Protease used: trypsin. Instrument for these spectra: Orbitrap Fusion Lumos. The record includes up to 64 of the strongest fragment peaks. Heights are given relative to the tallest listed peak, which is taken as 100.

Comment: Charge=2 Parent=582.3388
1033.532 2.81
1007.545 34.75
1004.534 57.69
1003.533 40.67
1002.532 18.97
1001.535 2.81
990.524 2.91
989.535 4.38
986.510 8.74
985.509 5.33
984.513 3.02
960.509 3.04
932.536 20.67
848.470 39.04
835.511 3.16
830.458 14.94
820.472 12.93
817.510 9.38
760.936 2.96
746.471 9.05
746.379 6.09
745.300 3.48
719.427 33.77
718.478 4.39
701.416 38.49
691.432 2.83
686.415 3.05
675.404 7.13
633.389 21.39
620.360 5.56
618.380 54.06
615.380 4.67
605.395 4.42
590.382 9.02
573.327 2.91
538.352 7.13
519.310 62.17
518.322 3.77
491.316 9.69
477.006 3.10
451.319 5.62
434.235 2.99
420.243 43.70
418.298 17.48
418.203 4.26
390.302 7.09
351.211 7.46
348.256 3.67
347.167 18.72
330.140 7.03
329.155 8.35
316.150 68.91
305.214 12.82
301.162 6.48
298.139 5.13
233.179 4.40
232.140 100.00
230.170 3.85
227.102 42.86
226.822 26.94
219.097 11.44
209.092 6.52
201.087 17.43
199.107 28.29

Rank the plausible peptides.
[TMTpro]-ITNLAN[Deamidated]GR [0.99]

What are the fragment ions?
232.140 = y2; 305.214 = intact tag; 329.155 = y3-H2O; 330.140 = y3-NH3; 347.167 = y3; 390.302 = a1; 418.203 = y4; 418.298 = b1; 573.327 = prec-H2O^2+; 605.395 = a3; 615.380 = b3-H2O; 633.389 = b3; 718.478 = a4; 746.379 = y7; 746.471 = b4; 817.510 = b5; 932.536 = b6

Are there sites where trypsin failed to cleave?
No site was missed.

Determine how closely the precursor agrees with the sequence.
Expected m/z 582.3388; deviation 0.0 ppm.